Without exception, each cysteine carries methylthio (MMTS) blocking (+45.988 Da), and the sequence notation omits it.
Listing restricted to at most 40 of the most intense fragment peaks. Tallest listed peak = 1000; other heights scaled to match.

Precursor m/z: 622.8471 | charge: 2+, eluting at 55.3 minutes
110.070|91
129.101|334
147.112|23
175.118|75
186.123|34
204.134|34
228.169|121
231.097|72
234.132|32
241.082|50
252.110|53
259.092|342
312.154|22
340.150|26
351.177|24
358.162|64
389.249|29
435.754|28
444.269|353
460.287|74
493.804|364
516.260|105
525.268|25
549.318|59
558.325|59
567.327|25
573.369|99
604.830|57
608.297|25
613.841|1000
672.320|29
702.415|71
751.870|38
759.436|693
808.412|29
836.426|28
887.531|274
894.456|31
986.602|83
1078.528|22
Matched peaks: 175.12: y1; 186.12: internal-KG; 228.17: internal-VK; 231.10: a2; 241.08: b2-H2O; 259.09: b2; 340.15: b3-H2O; 358.16: b3; 389.25: y3; 435.75: y8-NH3^2+; 444.27: y8^2+; 460.29: y4; 493.80: y9^2+; 525.27: b5-H2O; 549.32: y10-H2O^2+; 558.33: y10^2+; 573.37: y5; 613.84: prec-H2O^2+; 672.32: b6; 702.42: y6; 759.44: y7; 887.53: y8; 986.60: y9
Best hit: EEVKGELATLR
Assignment confidence: confident
Modifications: none
Precursor error: +2.0 ppm
Cleavages seen: 9 of 10
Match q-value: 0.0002
Species: Heligmosomoides polygyrus
Neutral mass: 1243.680 Da
Order taken from the database: T9-L10

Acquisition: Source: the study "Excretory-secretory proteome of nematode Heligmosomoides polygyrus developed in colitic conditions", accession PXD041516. organism=Heligmosomoides polygyrus bakeri. Sample details: material: excretory-secretory products; time: L4 stage (6 days post infection). Enzyme: trypsin. Spectra were acquired on LTQ Orbitrap Elite.